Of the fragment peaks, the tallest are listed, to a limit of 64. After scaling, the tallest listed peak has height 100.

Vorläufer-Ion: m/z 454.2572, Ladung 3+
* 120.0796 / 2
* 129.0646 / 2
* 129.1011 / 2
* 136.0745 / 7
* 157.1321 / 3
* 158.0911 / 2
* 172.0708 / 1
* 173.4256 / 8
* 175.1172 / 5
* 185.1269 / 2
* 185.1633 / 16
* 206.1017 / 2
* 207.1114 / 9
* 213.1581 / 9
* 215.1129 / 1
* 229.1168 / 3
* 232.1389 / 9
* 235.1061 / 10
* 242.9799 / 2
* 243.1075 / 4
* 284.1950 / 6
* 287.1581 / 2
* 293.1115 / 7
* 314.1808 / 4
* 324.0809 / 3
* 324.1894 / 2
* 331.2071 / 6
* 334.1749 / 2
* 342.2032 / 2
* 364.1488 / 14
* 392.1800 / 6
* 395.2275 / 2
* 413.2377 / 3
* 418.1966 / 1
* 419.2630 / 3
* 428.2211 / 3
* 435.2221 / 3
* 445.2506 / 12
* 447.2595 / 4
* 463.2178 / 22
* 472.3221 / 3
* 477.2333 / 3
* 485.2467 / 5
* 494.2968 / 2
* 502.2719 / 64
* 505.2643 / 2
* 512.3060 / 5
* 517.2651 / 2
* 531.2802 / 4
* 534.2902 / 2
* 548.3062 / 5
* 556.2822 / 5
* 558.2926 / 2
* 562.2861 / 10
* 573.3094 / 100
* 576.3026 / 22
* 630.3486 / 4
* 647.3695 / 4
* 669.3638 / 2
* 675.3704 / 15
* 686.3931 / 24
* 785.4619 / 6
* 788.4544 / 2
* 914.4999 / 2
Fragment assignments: 175.1172 y1 +R | 232.1389 y2 +G | 331.2071 y3 +V | 445.2506 y4 +N | 502.2719 y5 +G | 573.3094 y6 +A | 287.1581 y6++ | 686.3931 y7 +I | 785.4619 y8 +V | 914.4999 y9 +E | 213.1581 b2 +IV | 284.1950 b3 +A | 447.2595 b4 +Y | 576.3026 b5 +E | 675.3704 b6 +V | 788.4544 b7 +I | 158.0911 y1-NH3 | 215.1129 y2-NH3 | 314.1808 y3-NH3 | 428.2211 y4-NH3 | 485.2467 y5-NH3 | 556.2822 y6-NH3 | 669.3638 y7-NH3 | 558.2926 b5-H2O | 185.1633 a2 | 419.2630 a4 | 548.3062 a5 | 129.0646 int. AG | 157.1321 int. IA-CO | 172.0708 int. GN | 185.1269 int. IA | 207.1114 int. AY-CO | 229.1168 int. EV | 235.1061 int. AY | 243.1075 int. AGN | 293.1115 int. YE | 324.1894 int. EVI-H2O | 334.1749 int. VAY | 342.2032 int. EVI | 364.1488 int. AYE | 392.1800 int. YEV | 413.2377 int. EVIA | 463.2178 int. VAYE | 505.2643 int. YEVI | 136.0745 immonium Y
Match: IVAYEVIAGNVGR (very strong)
Mods: none
Molecular formula: C61H101N17O18
Mass error: -0.9 ppm
Backbone bonds with an ion: 11 of 12
Precursor neutral mass: 1359.750 Da

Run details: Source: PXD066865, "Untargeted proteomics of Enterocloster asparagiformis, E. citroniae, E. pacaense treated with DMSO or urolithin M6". Recorded for this sample: material: cell lysate; treatment: vehicle (DMSO); time: 4 h. The protease used was trypsin. Acquisition instrument: Orbitrap Fusion.